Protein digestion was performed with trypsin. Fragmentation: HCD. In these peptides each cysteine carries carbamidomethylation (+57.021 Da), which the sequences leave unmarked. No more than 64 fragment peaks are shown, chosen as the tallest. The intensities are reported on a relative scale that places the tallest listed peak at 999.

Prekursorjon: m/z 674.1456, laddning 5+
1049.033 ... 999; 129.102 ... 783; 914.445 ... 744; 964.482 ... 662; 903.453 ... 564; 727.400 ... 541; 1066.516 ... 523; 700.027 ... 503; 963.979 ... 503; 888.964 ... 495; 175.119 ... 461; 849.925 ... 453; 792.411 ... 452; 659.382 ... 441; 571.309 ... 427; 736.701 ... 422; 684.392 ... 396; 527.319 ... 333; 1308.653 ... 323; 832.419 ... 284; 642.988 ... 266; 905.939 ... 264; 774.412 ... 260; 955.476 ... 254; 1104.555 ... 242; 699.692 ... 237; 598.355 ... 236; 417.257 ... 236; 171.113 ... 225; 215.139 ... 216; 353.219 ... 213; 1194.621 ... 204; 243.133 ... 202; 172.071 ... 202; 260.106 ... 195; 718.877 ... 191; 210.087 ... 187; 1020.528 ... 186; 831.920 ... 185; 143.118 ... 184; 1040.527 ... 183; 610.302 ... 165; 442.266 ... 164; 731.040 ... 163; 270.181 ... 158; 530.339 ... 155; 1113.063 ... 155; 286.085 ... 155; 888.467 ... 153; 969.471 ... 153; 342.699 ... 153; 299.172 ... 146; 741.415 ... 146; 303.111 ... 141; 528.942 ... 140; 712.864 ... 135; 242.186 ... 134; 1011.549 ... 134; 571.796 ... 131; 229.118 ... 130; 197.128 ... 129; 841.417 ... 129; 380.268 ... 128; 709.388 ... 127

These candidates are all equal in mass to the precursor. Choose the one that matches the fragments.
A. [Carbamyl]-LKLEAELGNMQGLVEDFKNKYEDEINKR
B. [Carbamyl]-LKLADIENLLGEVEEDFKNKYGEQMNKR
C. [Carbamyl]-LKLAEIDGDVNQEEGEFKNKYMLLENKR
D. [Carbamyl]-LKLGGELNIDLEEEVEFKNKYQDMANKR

It's A: [Carbamyl]-LKLEAELGNMQGLVEDFKNKYEDEINKR.

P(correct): 99%
Ion assignments: 129.102 -> a1 | 143.118 -> int(LG-28) | 171.113 -> int(LG) | 172.071 -> int(GN) | 175.119 -> y1 | 215.139 -> int(LE-28) | 229.118 -> int(VE) | 242.186 -> int(KL) | 243.133 -> int(LE) | 260.106 -> int(MQ) | 270.181 -> int(GLV) | 299.172 -> int(QGL) | 303.111 -> int(GNM) | 380.268 -> b3-18 | 417.257 -> y3 | 442.266 -> int(KLEA) | 527.319 -> b4 | 530.339 -> y4 | 571.796 -> b10^2+ | 598.355 -> b5 | 642.988 -> y15^3+ | 659.382 -> y5 | 699.692 -> y17^3+ | 700.027 -> y17^3+ isotope | 709.388 -> b6-18 | 718.877 -> y11^2+ | 727.400 -> b6 | 774.412 -> y6 | 792.411 -> y12^2+ | 841.417 -> y13-17^2+ | 849.925 -> y13^2+ | 903.453 -> y7 | 905.939 -> y14-17^2+ | 914.445 -> y14^2+ | 955.476 -> y15-17^2+ | 963.979 -> y15^2+ | 964.482 -> y15^2+ isotope | 1011.549 -> b9 | 1020.528 -> y16^2+ | 1040.527 -> y17-17^2+ | 1049.033 -> y17^2+ | 1066.516 -> y8 | 1104.555 -> y18-17^2+ | 1113.063 -> y18^2+ | 1194.621 -> y9 | 1308.653 -> y10